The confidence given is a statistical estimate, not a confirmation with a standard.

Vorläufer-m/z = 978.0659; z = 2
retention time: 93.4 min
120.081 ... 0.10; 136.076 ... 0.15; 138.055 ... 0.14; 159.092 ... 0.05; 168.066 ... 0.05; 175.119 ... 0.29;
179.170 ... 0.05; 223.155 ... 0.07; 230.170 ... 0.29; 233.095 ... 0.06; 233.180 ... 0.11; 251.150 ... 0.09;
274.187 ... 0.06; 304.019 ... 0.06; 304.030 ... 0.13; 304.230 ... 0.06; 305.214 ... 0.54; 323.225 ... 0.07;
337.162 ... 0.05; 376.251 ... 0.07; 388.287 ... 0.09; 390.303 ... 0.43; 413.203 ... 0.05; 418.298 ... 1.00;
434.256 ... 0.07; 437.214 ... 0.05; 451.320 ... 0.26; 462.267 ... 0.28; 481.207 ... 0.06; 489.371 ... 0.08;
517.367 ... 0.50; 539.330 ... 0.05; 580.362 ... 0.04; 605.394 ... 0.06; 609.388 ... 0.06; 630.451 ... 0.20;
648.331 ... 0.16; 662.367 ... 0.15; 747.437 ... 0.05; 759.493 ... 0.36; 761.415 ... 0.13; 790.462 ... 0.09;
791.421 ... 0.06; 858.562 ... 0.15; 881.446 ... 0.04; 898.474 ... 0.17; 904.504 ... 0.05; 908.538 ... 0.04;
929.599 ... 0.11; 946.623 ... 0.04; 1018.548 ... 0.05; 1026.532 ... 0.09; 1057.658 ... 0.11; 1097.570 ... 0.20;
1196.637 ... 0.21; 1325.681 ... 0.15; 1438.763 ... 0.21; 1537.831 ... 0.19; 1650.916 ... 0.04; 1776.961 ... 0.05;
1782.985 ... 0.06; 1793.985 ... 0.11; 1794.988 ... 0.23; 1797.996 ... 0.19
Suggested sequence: [+304.2071]-LVLEVAQHLGESTVR
ID confidence: almost certain
Other possibilities: -
Modifications: a TMTpro tag on the N-terminus
Precursor mass error: +0.0 ppm
Cleavages seen: 12 of 14
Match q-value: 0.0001
Matched peaks:
- 175.119: y1
- 274.187: y2
- 462.267: y4
- 648.331: y6
- 761.415: y7
- 898.474: y8
- 1026.532: y9
- 1097.570: y10
- 1196.637: y11
- 1325.681: y12
- 1438.763: y13
- 1537.831: y14
- 418.298: b1
- 517.367: b2
- 630.451: b3
- 759.493: b4
- 858.562: b5
- 929.599: b6
- 1057.658: b7
- 747.437: b11 2+
- 881.446: y8-NH3
- 390.303: a1
- 489.371: a2
- 223.155: internal HL-CO
- 251.150: internal HL
- 337.162: internal AQH
- 437.214: internal HLGE
- 305.214: tag ion

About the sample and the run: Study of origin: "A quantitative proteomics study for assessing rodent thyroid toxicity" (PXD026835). Origin (species): Rattus norvegicus. The sample: strain: Wistar (RjHan:WI), male; material: liver; fraction: 2. Digestion of the proteins employed trypsin. Peptides were fragmented with HCD and the spectra were recorded on Q Exactive HF.